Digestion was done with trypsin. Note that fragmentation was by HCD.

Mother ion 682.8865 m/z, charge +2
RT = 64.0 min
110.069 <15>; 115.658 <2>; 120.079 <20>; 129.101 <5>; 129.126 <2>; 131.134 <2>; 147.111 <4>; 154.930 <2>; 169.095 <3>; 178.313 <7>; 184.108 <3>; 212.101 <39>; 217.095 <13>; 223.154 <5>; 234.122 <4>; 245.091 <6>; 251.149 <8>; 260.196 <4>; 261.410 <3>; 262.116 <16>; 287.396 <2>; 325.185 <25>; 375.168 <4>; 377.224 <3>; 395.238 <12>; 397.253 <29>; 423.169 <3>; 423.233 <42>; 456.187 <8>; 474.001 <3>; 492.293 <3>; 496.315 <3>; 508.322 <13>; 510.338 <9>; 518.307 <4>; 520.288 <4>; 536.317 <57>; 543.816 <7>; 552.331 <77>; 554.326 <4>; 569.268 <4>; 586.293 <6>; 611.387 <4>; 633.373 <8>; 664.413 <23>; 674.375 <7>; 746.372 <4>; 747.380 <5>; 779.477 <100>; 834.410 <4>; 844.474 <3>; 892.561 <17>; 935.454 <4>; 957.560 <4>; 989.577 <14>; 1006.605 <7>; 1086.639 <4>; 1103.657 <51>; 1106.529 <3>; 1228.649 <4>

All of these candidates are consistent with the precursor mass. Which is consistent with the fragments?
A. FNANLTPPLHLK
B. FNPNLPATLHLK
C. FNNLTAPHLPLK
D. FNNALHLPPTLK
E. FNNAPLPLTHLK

Choice B (FNPNLPATLHLK). Ion types: b and y; matched: 7 for A, 12 for B, 5 for C, 5 for D and 7 for E.

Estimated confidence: 99%
Ions assigned:
- imm H, 110.069
- imm F, 120.079
- y1-H2O, 129.101
- y1, 147.111
- int PA, 169.095
- int NP-CO, 184.108
- int NP, 212.101
- int LH-CO, 223.154
- a2, 234.122
- b2-NH3, 245.091
- int LH, 251.149
- y2, 260.196
- b2, 262.116
- int PNL, 325.185
- y3, 397.253
- int ATLH, 423.233
- b4-NH3, 456.187
- y4, 510.338
- int PATLH, 520.288
- y10-NH3++, 543.816
- y10++, 552.331
- b5-NH3, 569.268
- b5, 586.293
- y5, 611.387
- int PATLHL, 633.373
- y6-H2O, 664.413
- parent-NH3++, 674.375
- y7, 779.477
- y8, 892.561
- y9-NH3, 989.577
- y9, 1006.605
- y10-NH3, 1086.639
- y10, 1103.657